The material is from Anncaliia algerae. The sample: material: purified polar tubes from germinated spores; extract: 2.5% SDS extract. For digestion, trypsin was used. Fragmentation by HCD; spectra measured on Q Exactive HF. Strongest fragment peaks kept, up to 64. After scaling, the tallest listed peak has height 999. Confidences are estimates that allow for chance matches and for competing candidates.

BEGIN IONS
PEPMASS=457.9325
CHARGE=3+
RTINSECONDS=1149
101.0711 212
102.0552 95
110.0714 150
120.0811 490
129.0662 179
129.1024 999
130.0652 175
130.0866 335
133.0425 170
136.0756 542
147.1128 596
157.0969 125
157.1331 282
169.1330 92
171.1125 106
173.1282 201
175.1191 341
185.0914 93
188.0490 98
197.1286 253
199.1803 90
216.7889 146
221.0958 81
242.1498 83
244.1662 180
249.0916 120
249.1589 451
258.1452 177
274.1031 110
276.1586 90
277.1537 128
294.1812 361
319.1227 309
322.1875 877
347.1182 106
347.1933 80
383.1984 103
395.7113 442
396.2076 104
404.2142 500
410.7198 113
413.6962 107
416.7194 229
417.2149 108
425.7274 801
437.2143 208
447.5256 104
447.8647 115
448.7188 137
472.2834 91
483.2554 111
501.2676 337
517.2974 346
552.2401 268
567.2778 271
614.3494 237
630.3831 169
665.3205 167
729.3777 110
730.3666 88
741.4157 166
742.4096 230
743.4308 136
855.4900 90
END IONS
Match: KPSSTLQILGAEK
Chance of being right: 0.99
Calculated monoisotopic mass: 1370.7769 Da
Error: -0.9 ppm
Bonds covered: 9 of 12
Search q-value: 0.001
Protein: Nop domain-containing protein (H312_02772, A0A059EY27)
Location: 302-314
Taxon: Anncaliia algerae
Order not shown by the fragments: K1-S3, S4-T5
Assigned peaks: 101.0711: imm. Q; 102.0552: imm. E; 129.1024: y1-H2O; 130.0866: y1-NH3; 147.1128: y1; 157.0969: b3 2+; 242.1498: internal LGA; 258.1452: y2-H2O; 276.1586: y2; 347.1933: y3; 404.2142: y4; 483.2554: b5-H2O; 501.2676: b5; 517.2974: y5; 614.3494: b6; 630.3831: y6; 741.4157: y7-NH3; 742.4096: b7; 855.4900: b8